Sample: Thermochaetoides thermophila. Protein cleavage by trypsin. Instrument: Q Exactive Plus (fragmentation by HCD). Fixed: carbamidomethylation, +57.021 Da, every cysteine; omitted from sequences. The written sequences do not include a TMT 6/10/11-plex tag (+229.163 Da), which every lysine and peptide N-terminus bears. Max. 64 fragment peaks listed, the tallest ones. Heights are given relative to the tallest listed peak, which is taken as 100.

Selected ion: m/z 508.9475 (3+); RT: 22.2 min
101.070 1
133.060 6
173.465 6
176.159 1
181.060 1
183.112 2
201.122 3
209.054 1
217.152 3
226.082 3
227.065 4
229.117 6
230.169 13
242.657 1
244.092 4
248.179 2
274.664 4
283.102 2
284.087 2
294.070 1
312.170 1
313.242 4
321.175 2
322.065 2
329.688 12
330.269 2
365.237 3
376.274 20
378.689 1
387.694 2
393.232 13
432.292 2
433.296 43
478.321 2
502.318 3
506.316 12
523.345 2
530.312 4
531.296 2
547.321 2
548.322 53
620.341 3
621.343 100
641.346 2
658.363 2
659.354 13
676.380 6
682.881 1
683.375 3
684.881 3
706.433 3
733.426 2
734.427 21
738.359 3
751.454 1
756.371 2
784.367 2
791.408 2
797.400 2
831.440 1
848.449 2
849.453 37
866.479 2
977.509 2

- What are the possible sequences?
  YLDLDQN(+0.98)GK [0.99]

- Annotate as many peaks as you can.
  376.274 [y1] | 433.296 [y2] | 217.152 [y2^2+] | 548.322 [y3] | 274.664 [y3^2+] | 676.380 [y4] | 791.408 [y5] | 393.232 [b1] | 506.316 [b2] | 621.343 [b3] | 734.427 [b4] | 849.453 [b5] | 977.509 [b6] | 530.312 [y3-H2O] | 531.296 [y3-NH3] | 659.354 [y4-NH3] | 387.694 [y5-NH3^2+] | 831.440 [b5-H2O] | 365.237 [a1] | 478.321 [a2] | 706.433 [a4] | 201.122 [internal-LD-CO] | 229.117 [internal-LD] | 244.092 [internal-DQ] | 101.070 [Imm-Q] | 230.169 [cleaved tag]

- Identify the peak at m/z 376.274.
  At m/z 376.274: y1, corresponding to the last residue (K), charge 1+.

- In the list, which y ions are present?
  y1, y2, y3, y4 and y5.